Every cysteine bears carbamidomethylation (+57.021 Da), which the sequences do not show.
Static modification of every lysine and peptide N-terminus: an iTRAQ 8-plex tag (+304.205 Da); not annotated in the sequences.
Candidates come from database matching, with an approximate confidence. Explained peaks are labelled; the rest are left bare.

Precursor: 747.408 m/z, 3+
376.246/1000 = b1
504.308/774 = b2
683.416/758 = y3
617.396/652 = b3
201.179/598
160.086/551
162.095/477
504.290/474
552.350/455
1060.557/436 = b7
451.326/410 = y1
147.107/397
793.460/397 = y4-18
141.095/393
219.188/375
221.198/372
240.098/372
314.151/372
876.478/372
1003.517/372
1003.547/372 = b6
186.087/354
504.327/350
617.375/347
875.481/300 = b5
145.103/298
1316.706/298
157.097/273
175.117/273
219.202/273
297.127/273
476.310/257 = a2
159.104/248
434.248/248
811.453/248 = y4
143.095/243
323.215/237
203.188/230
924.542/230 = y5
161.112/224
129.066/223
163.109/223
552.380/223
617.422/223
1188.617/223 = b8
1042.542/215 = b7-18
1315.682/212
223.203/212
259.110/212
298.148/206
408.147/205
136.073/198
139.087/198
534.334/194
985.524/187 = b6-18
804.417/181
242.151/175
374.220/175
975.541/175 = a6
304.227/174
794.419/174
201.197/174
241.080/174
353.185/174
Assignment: AQLEEQGQQLQMTK
Conf.: very high
Modified residues: only the fixed ones | Elemental formula: C81[13C]14H162N26[15N]2O31S | Calculated mass: 2239.2092 Da | Matched intensity: 33% | Bond coverage: 11 of 13 | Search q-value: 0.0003 | Protein's organism: Mus musculus | Order taken from the database: M12-T13

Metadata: Source organism: Mus musculus. The sample: material: cultured fibroblast cells; time: 24 h treatment; medium: DMEM with 10% fetal bovine serum; mixed in run: normal NIH-3T3 and Ras-transformed NIH-3T3 cells treated with vehicle (DMSO), geldanamycin, PU-H71 or pochoxime A. Digestion protease: trypsin. The instrument in this experiment was TripleTOF 5600.